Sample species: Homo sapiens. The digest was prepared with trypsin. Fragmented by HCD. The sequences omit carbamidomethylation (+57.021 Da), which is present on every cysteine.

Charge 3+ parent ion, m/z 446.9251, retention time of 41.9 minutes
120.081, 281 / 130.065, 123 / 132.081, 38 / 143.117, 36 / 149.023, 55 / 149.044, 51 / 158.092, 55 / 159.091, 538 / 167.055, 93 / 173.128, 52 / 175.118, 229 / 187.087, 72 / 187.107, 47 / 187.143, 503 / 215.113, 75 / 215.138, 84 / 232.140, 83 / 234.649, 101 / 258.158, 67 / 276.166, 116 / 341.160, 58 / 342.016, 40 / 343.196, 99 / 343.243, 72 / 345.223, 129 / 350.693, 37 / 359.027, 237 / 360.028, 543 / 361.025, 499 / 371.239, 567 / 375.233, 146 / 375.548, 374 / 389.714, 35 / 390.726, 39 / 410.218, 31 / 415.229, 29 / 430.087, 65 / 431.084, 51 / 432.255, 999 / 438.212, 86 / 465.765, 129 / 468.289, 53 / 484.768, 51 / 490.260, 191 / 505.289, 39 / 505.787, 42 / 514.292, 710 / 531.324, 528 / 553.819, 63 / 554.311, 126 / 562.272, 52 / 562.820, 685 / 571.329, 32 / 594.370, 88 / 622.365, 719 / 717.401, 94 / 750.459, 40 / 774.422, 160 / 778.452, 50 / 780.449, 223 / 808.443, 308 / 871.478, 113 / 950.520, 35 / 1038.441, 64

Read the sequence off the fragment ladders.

A neutral mass of 1337.753 Da follows from the precursor at m/z 446.9251 with charge 3+.

The y series is read from the C-terminus and starts from water plus a proton (19.018):
y1 175.118: +156.100 = R
y2 232.140: +57.022 = G
y3 345.223: +113.083 = L/I
y4 432.255: +87.032 = S
y5 531.324: +99.069 = V
y6 717.401: +186.077 = W
y7 774.422: +57.021 = G
y8 871.478: +97.056 = P
From the last y ion to the whole peptide (MH+): 467.28 = an open gap

For the b series, read from the N-terminus and start from a proton (1.007):
b2 258.158: +257.151 = a gap that fits E + K, or R + T (order open)
b3 371.239: +113.081 = L/I
b4 468.289: +97.050 = P
b6 622.365: +154.076 = a gap that fits G + P (order open)
b7 808.443: +186.078 = W

Partial sequence: [gap 257.151]LPPGWVSLGR. Read L as L or I.

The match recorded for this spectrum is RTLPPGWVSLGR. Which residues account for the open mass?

RT weighs 257.149, for the gap of 257.151.
Total: 1337.757 Da calculated, 1337.753 Da from the precursor.

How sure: 0.99
Labelled peaks: y4 at 432.255 | b6 at 622.365 | y5-17 at 514.292 | b3 at 371.239 | Imm-W at 159.091 | y5 at 531.324 | internal-TL-28 at 187.143 | b7 at 808.443 | y1 at 175.118 | a7 at 780.449 | y7 at 774.422 | y3 at 345.223 | y8 at 871.478 | b4(2+) at 234.649 | y6 at 717.401 | a6 at 594.370 | internal-PPGW at 438.212 | internal-TL at 215.138 | y2 at 232.140 | y2-17 at 215.113 | a3 at 343.243 | b2 at 258.158 | internal-PGW at 341.160 | y1-17 at 158.092 | b4 at 468.289 | y9(2+) at 484.768 | internal-VS at 187.107 | y6-17(2+) at 350.693 | y9-18 at 950.520 | y4-17 at 415.229